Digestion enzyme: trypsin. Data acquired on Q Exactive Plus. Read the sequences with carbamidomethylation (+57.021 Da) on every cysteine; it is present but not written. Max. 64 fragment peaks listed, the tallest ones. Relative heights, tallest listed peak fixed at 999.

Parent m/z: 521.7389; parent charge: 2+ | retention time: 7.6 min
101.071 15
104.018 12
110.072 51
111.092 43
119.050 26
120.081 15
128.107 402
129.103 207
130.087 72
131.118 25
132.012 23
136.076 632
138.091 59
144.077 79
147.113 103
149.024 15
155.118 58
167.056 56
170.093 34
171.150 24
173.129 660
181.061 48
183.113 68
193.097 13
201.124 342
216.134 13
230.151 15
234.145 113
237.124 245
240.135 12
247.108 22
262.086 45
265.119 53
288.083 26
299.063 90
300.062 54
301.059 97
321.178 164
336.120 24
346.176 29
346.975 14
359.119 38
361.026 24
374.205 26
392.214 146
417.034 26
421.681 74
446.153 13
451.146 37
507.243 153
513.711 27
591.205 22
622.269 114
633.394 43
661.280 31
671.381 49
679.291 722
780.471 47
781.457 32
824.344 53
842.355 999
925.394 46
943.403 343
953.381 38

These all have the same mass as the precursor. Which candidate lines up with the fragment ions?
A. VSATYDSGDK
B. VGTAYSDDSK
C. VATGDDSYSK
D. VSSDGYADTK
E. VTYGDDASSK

Answer: E
How many b and y ions does each candidate match? 2 for A, 3 for B, 3 for C, 2 for D and 11 for E.

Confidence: 0.99
Peak labels:
129.103 → y1-H2O+
130.087 → y1-NH3+
136.076 → imm(Y)
147.113 → y1+
173.129 → a2+
183.113 → b2-H2O+
201.124 → b2+
216.134 → y2-H2O+
234.145 → y2+
237.124 → internal TY-CO
247.108 → internal TY-H2O
265.119 → internal TY
288.083 → internal GDD
321.178 → y3+
336.120 → internal YGD
346.176 → b3-H2O+
359.119 → internal GDDA
374.205 → y4-H2O+
392.214 → y4+
421.681 → y8++
451.146 → internal YGDD
507.243 → y5+
622.269 → y6+
661.280 → y7-H2O+
679.291 → y7+
824.344 → y8-H2O+
842.355 → y8+
925.394 → y9-H2O+
943.403 → y9+